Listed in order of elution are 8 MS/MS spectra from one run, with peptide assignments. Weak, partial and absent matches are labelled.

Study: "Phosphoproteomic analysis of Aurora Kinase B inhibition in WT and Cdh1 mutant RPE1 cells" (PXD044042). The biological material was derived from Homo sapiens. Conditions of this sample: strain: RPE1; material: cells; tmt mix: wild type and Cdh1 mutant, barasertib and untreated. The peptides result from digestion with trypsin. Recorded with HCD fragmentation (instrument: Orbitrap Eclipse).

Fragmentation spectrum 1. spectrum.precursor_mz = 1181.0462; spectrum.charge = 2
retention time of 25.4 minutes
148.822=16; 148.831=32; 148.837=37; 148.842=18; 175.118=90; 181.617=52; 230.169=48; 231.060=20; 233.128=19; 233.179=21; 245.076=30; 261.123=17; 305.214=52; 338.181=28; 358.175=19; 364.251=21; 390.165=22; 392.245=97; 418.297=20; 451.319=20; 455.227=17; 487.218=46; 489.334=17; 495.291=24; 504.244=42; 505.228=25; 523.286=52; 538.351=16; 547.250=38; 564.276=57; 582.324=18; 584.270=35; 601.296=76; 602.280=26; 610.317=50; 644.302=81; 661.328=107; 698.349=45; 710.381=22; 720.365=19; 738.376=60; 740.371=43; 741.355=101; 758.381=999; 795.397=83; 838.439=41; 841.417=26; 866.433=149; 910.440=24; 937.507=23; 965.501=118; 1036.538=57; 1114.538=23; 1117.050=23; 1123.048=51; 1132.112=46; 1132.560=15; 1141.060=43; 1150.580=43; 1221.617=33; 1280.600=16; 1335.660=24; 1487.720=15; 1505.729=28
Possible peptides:
- [TMTpro]-SMSQGAVANANST[Phospho]PPPYER - 95%
Cleavage: one end was not made by the enzyme
Annotation: y6 = 758.381, b6 = 866.433, b7 = 965.501, y5 = 661.328, y6-NH3 = 741.355, b1 = 392.245, y1 = 175.118, b5 = 795.397, y5-NH3 = 644.302, b4 = 738.376, y4 = 564.276, b8 = 1036.538, whole tag = 305.214, b2 = 523.286, b3 = 610.317, int. PPYE = 487.218, y6-H2O = 740.371, b9 = 1150.580, a6 = 838.439, y4-NH3 = 547.250, int. PPPYE = 584.270, b10 = 1221.617, b13-H3PO4 = 1505.729, y7-H3PO4 = 841.417, a2 = 495.291, b11 = 1335.660, a7 = 937.507, a4 = 710.381, int. PYE = 390.165, a1 = 364.251, int. PY-CO = 233.128, b4-H2O = 720.365, int. PPY = 358.175, a3 = 582.324, int. PPPY = 455.227, int. PY = 261.123

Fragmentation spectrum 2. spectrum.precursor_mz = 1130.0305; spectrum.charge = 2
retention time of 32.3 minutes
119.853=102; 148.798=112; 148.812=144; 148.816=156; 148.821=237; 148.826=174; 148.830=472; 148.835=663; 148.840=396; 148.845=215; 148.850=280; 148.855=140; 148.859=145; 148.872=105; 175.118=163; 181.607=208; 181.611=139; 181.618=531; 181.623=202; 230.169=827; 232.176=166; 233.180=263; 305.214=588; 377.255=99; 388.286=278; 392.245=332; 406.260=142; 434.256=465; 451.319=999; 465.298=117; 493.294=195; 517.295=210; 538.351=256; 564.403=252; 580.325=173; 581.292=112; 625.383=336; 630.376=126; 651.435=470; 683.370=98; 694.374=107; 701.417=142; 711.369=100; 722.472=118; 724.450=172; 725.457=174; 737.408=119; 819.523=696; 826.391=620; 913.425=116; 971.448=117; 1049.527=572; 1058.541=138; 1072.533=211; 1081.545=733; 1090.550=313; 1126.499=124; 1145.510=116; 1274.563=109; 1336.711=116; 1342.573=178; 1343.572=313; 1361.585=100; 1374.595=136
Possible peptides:
- [TMTpro]-STSMDSGSSES[Phospho]PASLK[TMTpro] - 75%
- [TMTpro]-STSMDSGS[Phospho]SESPASLK[TMTpro] - 5%
- [TMTpro]-STSMDSGSS[Phospho]ESPASLK[TMTpro] - 5%
Annotation (top candidate): y1 = 451.319, y5 = 819.523, b5 = 826.391, whole tag = 305.214, y3 = 651.435, b1 = 392.245, y2 = 564.403, b2 = 493.294, b11-H3PO4 = 1342.573, b3 = 580.325, b9-H2O = 1126.499, y4 = 722.472, a2 = 465.298, b6 = 913.425, b4 = 711.369, a4 = 683.370

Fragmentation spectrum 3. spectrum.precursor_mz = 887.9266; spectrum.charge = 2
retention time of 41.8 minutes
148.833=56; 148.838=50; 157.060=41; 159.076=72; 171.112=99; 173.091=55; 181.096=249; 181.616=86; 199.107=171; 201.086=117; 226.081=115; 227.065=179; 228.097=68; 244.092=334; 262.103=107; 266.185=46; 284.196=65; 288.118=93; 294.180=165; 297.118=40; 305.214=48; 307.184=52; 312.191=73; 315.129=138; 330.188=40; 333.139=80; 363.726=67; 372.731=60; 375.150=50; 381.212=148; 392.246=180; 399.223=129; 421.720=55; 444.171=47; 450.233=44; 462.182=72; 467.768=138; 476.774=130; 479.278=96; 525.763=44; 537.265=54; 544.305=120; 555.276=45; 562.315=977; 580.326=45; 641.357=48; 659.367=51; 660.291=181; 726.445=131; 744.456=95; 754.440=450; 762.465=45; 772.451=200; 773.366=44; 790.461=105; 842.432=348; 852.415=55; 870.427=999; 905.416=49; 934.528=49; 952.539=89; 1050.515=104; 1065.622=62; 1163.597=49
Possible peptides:
- [TMTpro]-SST[Phospho]PLPTISSSAEN - 95%
Cleavage: one end was not made by the enzyme
Annotation: b5 = 870.427, b3-H3PO4 = 562.315, a5 = 842.432, y2-H2O = 244.092, int. PT-H2O = 181.096, b5-H3PO4 = 772.451, b3 = 660.291, b1 = 392.246, int. PT = 199.107, int. LPT-H2O = 294.180, y3-H2O = 315.129, int. PTIS = 399.223, int. AE = 201.086, y2 = 262.103, b7-H2O = 1050.515, int. PT-CO = 171.112, b2 = 479.278, int. SAE = 288.118, y3 = 333.139, int. LPT = 312.191, int. SA = 159.076, b5-H2O = 852.415, int. AE-CO = 173.091, b4-H3PO4 = 659.367, int. SSAE = 375.150, y9 = 905.416, b8-H2O = 1163.597, whole tag = 305.214

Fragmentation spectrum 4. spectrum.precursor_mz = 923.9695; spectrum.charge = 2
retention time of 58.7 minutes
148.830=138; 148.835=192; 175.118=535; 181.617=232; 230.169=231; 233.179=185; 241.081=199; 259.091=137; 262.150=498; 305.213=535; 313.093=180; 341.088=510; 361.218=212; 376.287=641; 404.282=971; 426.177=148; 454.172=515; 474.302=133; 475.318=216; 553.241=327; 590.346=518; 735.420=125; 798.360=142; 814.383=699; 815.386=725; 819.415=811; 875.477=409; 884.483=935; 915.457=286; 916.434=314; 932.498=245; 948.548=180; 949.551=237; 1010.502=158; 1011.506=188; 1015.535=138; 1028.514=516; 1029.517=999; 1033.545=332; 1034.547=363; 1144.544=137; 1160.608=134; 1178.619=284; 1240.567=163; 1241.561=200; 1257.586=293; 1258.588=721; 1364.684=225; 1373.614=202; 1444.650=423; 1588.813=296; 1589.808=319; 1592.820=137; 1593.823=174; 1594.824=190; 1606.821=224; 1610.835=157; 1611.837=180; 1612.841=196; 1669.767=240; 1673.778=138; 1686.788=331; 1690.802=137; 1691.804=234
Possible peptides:
- [TMTpro]-VADNDITPY[Phospho]LVSR - 99%
Cleavage: one end was not made by the enzyme
Annotation: b1 = 404.282, b5 = 819.415, y6 iso1 = 815.386, y6 = 814.383, a1 = 376.287, y1 = 175.118, whole tag = 305.213, b3 = 590.346, y8 = 1028.514, int. PY[Phospho]L = 454.172, y2 = 262.150, b7 iso1 = 1034.547, b7 = 1033.545, int. PY[Phospho]LV = 553.241, y10 = 1257.586, precursor-NH3++ = 915.457, b6 = 932.498, b2 = 475.318, y3 = 361.218, y10-NH3 iso1 = 1241.561, y8-H2O iso1 = 1011.506, y10-NH3 = 1240.567, y8-H2O = 1010.502, b7-H2O = 1015.535, y4 = 474.302

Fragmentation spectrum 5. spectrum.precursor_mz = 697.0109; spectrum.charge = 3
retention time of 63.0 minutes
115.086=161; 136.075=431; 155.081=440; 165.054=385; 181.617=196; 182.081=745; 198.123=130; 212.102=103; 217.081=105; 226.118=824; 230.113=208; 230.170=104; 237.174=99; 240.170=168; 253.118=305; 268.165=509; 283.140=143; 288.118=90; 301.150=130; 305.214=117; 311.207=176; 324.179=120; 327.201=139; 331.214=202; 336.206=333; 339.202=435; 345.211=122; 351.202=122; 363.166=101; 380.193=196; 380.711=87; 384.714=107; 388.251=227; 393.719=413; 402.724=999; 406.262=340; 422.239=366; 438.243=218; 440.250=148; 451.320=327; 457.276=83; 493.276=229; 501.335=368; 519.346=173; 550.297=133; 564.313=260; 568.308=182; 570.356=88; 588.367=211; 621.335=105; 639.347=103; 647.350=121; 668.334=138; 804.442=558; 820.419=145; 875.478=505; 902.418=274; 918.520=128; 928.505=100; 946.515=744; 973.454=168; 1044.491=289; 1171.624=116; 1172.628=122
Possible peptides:
- [TMTpro]-TLS[Phospho]TDAAPQPGLATQAY - 70%
- [TMTpro]-TLST[Phospho]DAAPQPGLATQAY - 30%
Annotation (top candidate): y1 = 182.081, b7-H3PO4 = 946.515, b5-H3PO4 = 804.442, int. PGL = 268.165, b6-H3PO4 = 875.478, int. PGLA = 339.202, immonium Y = 136.075, b2-H2O = 501.335, b1 = 406.262, y2 = 253.118, b7 = 1044.491, b5 = 902.418, int. PQPGLA = 564.313, int. PQPGL = 493.276, b3-H3PO4 = 588.367, int. PQPG = 380.193, int. PGLATQ = 568.308, b2 = 519.346, b6 = 973.454, int. PGLAT = 440.250, y8 = 820.419, int. QPG = 283.140, b3-H2O = 668.334, int. ATQ = 301.150, b9-H3PO4 iso1 = 1172.628, whole tag = 305.214, b9-H3PO4 = 1171.624, y3-H2O = 363.166, int. TDA = 288.118

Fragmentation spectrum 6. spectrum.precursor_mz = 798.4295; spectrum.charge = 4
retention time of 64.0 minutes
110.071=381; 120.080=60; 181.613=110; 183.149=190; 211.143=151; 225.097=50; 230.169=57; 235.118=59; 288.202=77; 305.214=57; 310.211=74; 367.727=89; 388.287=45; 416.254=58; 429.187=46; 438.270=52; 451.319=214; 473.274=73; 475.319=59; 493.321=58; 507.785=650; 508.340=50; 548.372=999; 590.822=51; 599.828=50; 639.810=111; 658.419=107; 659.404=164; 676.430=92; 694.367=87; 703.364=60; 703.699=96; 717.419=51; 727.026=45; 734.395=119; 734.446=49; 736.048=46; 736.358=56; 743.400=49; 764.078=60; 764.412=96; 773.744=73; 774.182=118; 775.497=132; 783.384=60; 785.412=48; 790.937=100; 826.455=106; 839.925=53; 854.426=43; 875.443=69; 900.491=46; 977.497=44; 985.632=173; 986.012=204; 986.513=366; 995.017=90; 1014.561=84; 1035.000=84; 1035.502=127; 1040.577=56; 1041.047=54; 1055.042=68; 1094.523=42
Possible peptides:
- [TMTpro]-SSVRPNS[Phospho]PSPTALAFGDHPIVQPK[TMTpro] - 98%
Cleavage: one end was not made by the enzyme
Annotation: y2 = 548.372, b7-H3PO4++ = 507.785, immonium H = 110.071, b17-H3PO4++ iso1 = 986.513, y1 = 451.319, b17-H3PO4++ = 986.012, int. PI-CO = 183.149, y6 = 985.632, y3-NH3 = 659.404, int. PI = 211.143, y4 = 775.497, b17++ iso1 = 1035.502, b12-H3PO4++ = 734.395, b9-H2O++ = 639.810, y3-H2O = 658.419, b14-H3PO4++ = 826.455, b13-H3PO4++ = 790.937, y3 = 676.430, b4++ = 367.727, b17++ = 1035.000, b7-H3PO4 = 1014.561, int. PIV = 310.211, b6++ = 473.274, b14++ = 875.443, b12++ = 783.384, immonium F = 120.080, int. HP = 235.118, y6++ = 493.321, b5++ = 416.254, whole tag = 305.214, b13++ = 839.925, int. PIVQ = 438.270, b4-NH3 = 717.419, b9-H3PO4++ = 599.828, b4 = 734.446, b16++ = 977.497, b7-H2O = 1094.523

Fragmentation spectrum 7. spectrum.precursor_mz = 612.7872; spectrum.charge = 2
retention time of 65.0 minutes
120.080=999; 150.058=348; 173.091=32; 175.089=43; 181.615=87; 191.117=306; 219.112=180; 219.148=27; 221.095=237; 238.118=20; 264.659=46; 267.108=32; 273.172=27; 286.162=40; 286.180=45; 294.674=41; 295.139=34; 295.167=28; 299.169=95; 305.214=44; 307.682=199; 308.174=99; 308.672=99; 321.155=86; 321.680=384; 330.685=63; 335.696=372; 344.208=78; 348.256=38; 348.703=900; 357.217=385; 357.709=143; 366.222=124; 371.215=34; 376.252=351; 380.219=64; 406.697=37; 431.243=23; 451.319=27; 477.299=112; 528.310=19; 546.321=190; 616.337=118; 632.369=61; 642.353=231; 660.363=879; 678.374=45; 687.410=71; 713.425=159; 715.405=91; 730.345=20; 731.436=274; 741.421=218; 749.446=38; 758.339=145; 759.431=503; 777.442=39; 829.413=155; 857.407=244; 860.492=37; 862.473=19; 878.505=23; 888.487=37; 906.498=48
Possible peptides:
- [TMTpro]-ATS[Phospho]NVFAM - 99%
Cleavage: one end was not made by the enzyme
Annotation: immonium F = 120.080, b4-H3PO4 = 660.363, b5-H3PO4 = 759.431, b1 = 376.252, y1 = 150.058, int. FA-CO = 191.117, b5 = 857.407, y2 = 221.095, b3-H3PO4 = 546.321, int. FA = 219.112, a5 = 829.413, b4 = 758.339, b2 = 477.299, b6-H3PO4 = 906.498, whole tag = 305.214, a1 = 348.256, a4 = 730.345

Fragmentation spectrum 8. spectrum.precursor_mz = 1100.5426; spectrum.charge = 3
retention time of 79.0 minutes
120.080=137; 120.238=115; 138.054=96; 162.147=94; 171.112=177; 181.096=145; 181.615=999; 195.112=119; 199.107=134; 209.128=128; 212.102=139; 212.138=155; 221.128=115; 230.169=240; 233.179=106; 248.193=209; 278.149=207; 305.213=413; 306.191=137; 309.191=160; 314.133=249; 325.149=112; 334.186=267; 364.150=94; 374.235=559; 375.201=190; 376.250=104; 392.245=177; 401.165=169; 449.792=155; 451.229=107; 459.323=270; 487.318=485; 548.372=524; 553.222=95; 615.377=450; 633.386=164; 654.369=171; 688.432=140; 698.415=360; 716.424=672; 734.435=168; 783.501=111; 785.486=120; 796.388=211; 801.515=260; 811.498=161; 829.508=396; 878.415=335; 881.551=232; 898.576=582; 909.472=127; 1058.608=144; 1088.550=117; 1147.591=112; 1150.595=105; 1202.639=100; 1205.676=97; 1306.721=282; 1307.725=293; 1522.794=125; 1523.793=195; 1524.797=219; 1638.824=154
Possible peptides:
- [TMTpro]-S[Phospho]LQTLPTDSSTFDTDTFC[Carbamidomethyl]PPRPK[TMTpro] - 90%
Annotation: b4-H3PO4 = 716.424, y5 = 898.576, y2 = 548.372, b2-H3PO4 = 487.318, b3-H3PO4 = 615.377, whole tag = 305.213, b5-H3PO4 = 829.508, y8 iso1 = 1307.725, y8 = 1306.721, int. PTD = 314.133, y5-NH3 = 881.551, y10 iso2 = 1524.797, b4-H2O = 796.388, y10 iso1 = 1523.793, int. PTDS = 401.165, y5++ = 449.792, y6 = 1058.608, immonium F = 120.080, b5-H2O = 909.472, y10 = 1522.794, y7 = 1205.676, int. TFD = 364.150